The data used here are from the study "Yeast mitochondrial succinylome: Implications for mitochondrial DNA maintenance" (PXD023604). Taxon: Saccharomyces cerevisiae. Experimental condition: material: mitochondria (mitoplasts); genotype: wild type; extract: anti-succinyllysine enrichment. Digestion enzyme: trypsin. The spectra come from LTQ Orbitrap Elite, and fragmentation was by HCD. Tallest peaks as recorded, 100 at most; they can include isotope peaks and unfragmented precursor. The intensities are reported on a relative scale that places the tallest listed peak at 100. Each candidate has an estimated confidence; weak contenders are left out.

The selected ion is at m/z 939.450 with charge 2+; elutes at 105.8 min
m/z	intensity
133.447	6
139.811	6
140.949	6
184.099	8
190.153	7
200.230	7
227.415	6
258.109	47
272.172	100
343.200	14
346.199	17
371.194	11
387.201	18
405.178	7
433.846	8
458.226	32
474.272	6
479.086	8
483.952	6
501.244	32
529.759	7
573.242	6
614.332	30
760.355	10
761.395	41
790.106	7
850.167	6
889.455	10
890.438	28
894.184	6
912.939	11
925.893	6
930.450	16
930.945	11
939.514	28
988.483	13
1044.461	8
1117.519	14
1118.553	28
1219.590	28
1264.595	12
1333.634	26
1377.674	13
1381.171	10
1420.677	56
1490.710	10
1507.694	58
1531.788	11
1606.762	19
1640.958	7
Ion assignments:
ion	m/z
y2	272.17
y3	387.20
y4	501.24
y5	614.33
y6	761.40
y7	890.44
y8	1118.55
y9	1219.59
y10	1333.63
y11	1420.68
y12	1507.69
b3	258.11
b4	371.19
b5	458.23
b8	760.36
b10	1117.52
b12	1377.67
a4	343.20
prec-H2O++	930.45
prec-H2O++ M+1	930.95
Peptide matches:
1) AADLSSNTK(succ)EFINDPR | 0.99
Mods: succinylation on K9
Elemental formula: C79H124N22O31
Theoretical neutral mass: 1876.8803 Da
Intensity explained: 69%
Bond coverage: 12 of 15
Protein's organism: Saccharomyces cerevisiae
Observed mass: 1876.885 Da
Order taken from the database: A1-D3, P15-R16